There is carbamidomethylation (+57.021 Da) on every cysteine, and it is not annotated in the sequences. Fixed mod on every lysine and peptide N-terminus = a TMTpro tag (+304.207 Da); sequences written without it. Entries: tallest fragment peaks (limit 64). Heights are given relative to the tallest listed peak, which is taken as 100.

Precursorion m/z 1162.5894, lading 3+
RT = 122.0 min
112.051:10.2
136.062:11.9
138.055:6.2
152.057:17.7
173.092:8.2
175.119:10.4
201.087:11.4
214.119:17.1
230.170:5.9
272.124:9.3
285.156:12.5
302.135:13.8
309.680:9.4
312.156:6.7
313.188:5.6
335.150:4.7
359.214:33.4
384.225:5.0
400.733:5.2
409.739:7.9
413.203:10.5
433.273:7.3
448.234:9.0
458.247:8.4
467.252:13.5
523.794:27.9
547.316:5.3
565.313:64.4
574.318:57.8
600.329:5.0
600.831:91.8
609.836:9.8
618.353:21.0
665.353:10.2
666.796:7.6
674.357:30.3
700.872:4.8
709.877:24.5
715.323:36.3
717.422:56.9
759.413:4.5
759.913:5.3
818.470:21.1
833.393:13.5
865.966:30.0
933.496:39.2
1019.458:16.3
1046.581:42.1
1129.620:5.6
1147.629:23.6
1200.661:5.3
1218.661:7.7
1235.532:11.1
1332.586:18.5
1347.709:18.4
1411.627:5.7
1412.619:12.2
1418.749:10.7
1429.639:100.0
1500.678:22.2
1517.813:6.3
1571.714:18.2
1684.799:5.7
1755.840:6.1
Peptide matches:
#1 QNAVTDLTAEAVNVAIAAPPSEGEANAELCR: 99%
Mods: only the fixed ones
Formula: C140[13C]7H242N40[15N]2O53S
Calculated mass: 3484.7429 Da
Share of listed intensity explained: 56%
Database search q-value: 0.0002
Measured neutral mass: 3484.746 Da
Order not fixed by the main ion series: N13-V14, S21-E22, G23-E24, A25-E28
Fragment assignments: int. TA (173.092) | y1 (175.119) | int. AE (201.087) | int. VN (214.119) | int. AEA (272.124) | int. NAV (285.156) | int. TAE (302.135) | int. VNV (313.188) | y2 (335.150) | int. AVNV (384.225) | b1 (433.273) | y3 (448.234) | b2 (547.316) | b3 (618.353) | y12++ (666.796) | y13++ (715.323) | b4 (717.422) | b5 (818.470) | y7 (833.393) | b6 (933.496) | y9 (1019.458) | b7 (1046.581) | b8-H2O (1129.620) | b8 (1147.629) | b9-H2O (1200.661) | b9 (1218.661) | y11 (1235.532) | y12 (1332.586) | b10 (1347.709) | y13-H2O (1411.627) | y13-NH3 (1412.619) | b11 (1418.749) | y13 (1429.639) | y14 (1500.678) | b12 (1517.813) | y15 (1571.714) | y16 (1684.799) | y17 (1755.840)

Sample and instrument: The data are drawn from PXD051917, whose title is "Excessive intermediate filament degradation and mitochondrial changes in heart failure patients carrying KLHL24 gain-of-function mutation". The sample is from Homo sapiens. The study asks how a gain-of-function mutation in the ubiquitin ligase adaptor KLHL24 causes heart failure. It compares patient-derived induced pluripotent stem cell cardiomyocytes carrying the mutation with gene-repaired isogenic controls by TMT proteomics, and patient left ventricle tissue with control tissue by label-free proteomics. Digest: trypsin. Fragment spectra were generated by HCD and measured on Orbitrap Exploris 480.